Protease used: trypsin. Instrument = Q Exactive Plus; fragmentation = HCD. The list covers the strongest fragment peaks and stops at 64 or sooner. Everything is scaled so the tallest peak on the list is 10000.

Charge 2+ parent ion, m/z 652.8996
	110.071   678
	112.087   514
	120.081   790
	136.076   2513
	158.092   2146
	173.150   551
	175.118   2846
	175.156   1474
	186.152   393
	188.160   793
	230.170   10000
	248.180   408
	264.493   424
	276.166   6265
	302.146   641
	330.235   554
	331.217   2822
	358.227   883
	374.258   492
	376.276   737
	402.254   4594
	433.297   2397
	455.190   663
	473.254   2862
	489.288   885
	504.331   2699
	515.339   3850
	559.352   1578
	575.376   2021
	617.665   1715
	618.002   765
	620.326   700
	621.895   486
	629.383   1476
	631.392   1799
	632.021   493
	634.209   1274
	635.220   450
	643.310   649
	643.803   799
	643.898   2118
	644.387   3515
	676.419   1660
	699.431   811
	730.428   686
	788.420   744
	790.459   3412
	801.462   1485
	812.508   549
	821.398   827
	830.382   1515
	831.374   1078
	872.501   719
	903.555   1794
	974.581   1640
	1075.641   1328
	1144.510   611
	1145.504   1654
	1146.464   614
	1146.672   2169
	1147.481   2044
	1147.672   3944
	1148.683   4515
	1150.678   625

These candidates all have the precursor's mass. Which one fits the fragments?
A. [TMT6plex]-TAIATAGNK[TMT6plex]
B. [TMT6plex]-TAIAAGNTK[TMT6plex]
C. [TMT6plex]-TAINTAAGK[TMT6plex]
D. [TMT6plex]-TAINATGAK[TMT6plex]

Answer: C
For the b and y ions, the match counts are 7 for A, 7 for B, 15 for C and 11 for D.

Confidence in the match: secure
What each peak is: [(230.170, "tag ion"), (331.217, "b1+"), (374.258, "a2+"), (376.276, "y1+"), (402.254, "b2+"), (433.297, "y2+"), (504.331, "y3+"), (515.339, "b3+"), (575.376, "y4+"), (629.383, "b4+"), (643.898, "prec-H2O++"), (644.387, "prec-NH3++"), (676.419, "y5+"), (730.428, "b5+"), (790.459, "y6+"), (801.462, "b6+"), (872.501, "b7+"), (903.555, "y7+"), (974.581, "y8+")]